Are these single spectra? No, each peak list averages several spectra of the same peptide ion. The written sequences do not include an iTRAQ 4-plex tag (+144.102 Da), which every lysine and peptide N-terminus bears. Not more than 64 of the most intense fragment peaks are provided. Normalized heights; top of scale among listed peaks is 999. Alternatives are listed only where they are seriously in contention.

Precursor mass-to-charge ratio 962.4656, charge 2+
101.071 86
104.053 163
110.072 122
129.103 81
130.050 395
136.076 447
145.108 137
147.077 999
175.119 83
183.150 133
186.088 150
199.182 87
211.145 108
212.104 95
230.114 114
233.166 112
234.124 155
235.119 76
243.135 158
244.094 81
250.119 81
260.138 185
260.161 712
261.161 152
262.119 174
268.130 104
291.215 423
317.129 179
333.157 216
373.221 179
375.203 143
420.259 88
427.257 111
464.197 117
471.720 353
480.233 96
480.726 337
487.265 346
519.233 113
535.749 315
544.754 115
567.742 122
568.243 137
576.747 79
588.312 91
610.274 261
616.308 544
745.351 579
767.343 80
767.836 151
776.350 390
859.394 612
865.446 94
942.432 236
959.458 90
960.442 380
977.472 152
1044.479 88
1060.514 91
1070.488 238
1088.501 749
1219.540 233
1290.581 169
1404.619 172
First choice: DLNEENTQMANFILQ (99%)
Mods: only the fixed ones
Chemical formula: C79[13C]3H130N21[15N]O29S
Order not fixed by the main ion series: F12-I13
Peak annotations:
101.071 86 Q immonium
104.053 163 M immonium
110.072 122 ?
129.103 81 ?
130.050 395 y(1)-NH3
136.076 447 ?
145.108 137 intact tag
147.077 999 y(1)
175.119 83 ?
183.150 133 ?
186.088 150 internal-AN
199.182 87 ?
211.145 108 ?
212.104 95 internal-TQ-H2O
230.114 114 internal-TQ
233.166 112 internal-FI-CO
234.124 155 internal-NF-CO
235.119 76 ?
243.135 158 y(2)-NH3
244.094 81 internal-NE
250.119 81 ?
260.138 185 b(1)
260.161 712 y(2)
261.161 152 internal-FI
262.119 174 internal-NF
268.130 104 ?
291.215 423 ?
317.129 179 internal-MAN
333.157 216 internal-ANF
373.221 179 b(2)
375.203 143 internal-NFI
420.259 88 ?
427.257 111 ?
464.197 117 internal-MANF
471.720 353 ?
480.233 96 ?
480.726 337 ?
487.265 346 b(3)
519.233 113 ?
535.749 315 ?
544.754 115 ?
567.742 122 ?
568.243 137 ?
576.747 79 ?
588.312 91 a(4)
610.274 261 ?
616.308 544 b(4)
745.351 579 b(5)
767.343 80 ?
767.836 151 ?
776.350 390 ?
859.394 612 b(6)
865.446 94 ?
942.432 236 b(7)-H2O
959.458 90 ?
960.442 380 b(7)
977.472 152 ?
1044.479 88 ?
1060.514 91 a(8)
1070.488 238 b(8)-H2O
1088.501 749 b(8)
1219.540 233 b(9)
1290.581 169 b(10)
1404.619 172 b(11)

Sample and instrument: Sample species: Plasmodium falciparum. Precursors were fragmented using HCD.